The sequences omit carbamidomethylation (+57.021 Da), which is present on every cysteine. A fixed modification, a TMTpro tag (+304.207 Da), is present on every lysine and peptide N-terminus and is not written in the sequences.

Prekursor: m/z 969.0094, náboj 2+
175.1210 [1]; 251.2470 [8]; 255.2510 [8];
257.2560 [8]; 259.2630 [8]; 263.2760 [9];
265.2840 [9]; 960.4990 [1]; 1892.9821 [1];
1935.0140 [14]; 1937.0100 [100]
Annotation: 175.1210: y1, 960.4990: precursor-NH3++, 1937.0100: precursor
Best candidate: LVLEATPCETGWTR (0.60)

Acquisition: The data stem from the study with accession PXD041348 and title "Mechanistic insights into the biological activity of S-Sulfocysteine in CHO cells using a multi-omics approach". Material from Cricetulus griseus was analysed. Conditions of this sample: run type: fraction series; strain: CHO-K1 GS; material: cells; extract: tryptic peptides, high pH reversed-phase fraction; fraction: fraction 3. Protein digestion was performed with trypsin. Instrument for these spectra: timsTOF Pro.